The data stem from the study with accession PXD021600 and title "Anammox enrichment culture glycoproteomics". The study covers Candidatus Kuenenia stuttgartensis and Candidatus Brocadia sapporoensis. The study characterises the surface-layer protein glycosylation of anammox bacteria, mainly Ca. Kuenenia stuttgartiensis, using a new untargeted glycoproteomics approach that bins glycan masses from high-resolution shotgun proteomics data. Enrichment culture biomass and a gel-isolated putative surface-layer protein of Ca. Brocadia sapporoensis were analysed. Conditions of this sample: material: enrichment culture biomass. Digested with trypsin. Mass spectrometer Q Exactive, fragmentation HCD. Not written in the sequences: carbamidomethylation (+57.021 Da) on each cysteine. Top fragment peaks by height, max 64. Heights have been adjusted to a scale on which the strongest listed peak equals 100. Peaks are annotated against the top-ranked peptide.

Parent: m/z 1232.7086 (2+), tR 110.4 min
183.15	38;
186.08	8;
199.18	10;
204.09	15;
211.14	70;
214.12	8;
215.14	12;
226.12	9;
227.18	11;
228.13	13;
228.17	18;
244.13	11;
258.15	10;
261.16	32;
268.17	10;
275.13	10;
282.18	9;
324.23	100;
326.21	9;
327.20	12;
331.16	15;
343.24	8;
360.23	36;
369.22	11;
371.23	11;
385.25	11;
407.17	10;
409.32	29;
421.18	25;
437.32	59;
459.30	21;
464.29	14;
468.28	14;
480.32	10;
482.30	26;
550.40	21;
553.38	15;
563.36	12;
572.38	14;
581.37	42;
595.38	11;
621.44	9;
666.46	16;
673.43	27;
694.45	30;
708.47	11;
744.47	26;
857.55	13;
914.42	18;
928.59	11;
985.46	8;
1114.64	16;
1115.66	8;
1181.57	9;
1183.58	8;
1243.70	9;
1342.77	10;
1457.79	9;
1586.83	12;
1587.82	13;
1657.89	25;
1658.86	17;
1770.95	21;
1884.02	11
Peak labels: y2 at 261.16, y3 at 360.23, y4 at 459.30, y5 at 572.38, y6 at 673.43, y7 at 744.47, y8 at 857.55, y9 at 928.59, y11 at 1114.64, y12 at 1243.70, y13 at 1342.77, y14 at 1457.79, y15 at 1586.83, y16 at 1657.89, y17 at 1770.95, y18 at 1884.02, b3 at 258.15, b5 at 468.28, b6 at 581.37, b7 at 694.45, y2-NH3 at 244.13, b6-H2O at 563.36, a6 at 553.38, a7 at 666.46, int. PLL at 324.23, int. ATLV at 385.25, int. PLLI at 437.32, int. PLLII at 550.40, int. PLLIIA at 621.44, y15 13C at 1587.82
Suggested sequence: TGVPLLIIAEDVEGEALATLVVNK
Match confidence: very strong
Mods: none
Calculated mass: 2463.3836 Da
Precursor error: +7.7 ppm
Share of listed intensity explained: 56%
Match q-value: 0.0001
Precursor neutral mass: 2463.403 Da